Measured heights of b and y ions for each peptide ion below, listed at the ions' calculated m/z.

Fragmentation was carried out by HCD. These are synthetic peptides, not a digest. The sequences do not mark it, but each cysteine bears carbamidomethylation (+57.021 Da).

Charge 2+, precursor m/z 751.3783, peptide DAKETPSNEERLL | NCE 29
187.071 3 b_2
315.166 13 b_3
401.287 5 y_3
444.209 35 b_4
479.254 2 y_8 2+
529.777 3 y_9 2+
530.330 10 y_4
545.257 35 b_5
629.289 5 b_11 2+
642.309 1 b_6
658.346 34 y_11 2+
659.372 3 y_5
685.831 5 b_12 2+
693.865 23 y_12 2+
773.415 3 y_6
860.447 6 y_7
957.500 100 y_8
972.427 2 b_9
1058.548 43 y_9
1187.590 33 y_10

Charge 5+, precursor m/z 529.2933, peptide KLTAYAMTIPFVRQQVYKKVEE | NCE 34
148.060 12 y_1
242.186 4 b_2
277.103 2 y_2
324.689 1 b_6 2+
343.234 3 b_3
398.216 1 y_6 2+
414.271 34 b_4
504.266 9 y_4
518.288 1 y_12 3+
550.638 100 y_13 3+
577.334 26 b_5
588.333 6 y_14 3+
632.361 4 y_5
648.372 23 b_6
653.859 2 y_10 2+
703.394 8 y_11 2+
756.429 2 b_19 3+
776.928 10 y_12 2+
779.412 2 b_7
795.425 4 y_6
825.454 70 y_13 2+
880.460 2 b_8
881.996 4 y_14 2+
932.520 4 y_15 2+

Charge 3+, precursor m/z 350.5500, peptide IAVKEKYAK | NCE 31
147.113 31 y_1
185.128 13 b_2
218.150 21 y_2
319.679 2 y_5 2+
381.213 30 y_3
383.727 81 y_6 2+
416.750 2 b_7 2+
433.261 50 y_7 2+
468.779 100 y_8 2+
509.308 25 y_4
638.351 77 y_5
766.446 99 y_6
865.514 3 y_7